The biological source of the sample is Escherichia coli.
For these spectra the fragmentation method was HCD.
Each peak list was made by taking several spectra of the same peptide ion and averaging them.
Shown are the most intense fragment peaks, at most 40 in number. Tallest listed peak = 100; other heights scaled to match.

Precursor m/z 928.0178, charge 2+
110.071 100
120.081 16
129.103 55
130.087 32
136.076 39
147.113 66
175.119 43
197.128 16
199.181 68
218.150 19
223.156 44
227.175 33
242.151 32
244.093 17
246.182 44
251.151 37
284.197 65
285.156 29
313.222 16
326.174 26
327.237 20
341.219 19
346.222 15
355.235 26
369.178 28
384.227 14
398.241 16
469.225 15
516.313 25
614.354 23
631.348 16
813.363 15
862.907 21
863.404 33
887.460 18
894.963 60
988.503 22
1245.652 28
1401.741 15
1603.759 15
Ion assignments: y1+ = 147.11 | y2+ = 218.15 | y5+ = 516.31 | y6+ = 631.35 | y9+ = 887.46 | y10+ = 988.50 | y13+ = 1245.65 | y15+ = 1401.74 | b2+ = 227.18 | b3+ = 284.20 | b4+ = 355.24 | y1-H2O+ = 129.10 | y1-NH3+ = 130.09 | a2+ = 199.18 | a4+ = 327.24 | internal IGA = 242.15 | internal GAVG = 285.16 | internal IGAV = 341.22
Rank 1: IIGAVGVSGLTGAQDAQVAK
Confidence: firm
PTMs: none; Formula: C80H139N23O27; Share of listed intensity explained: 47%; Bond coverage: 11 of 19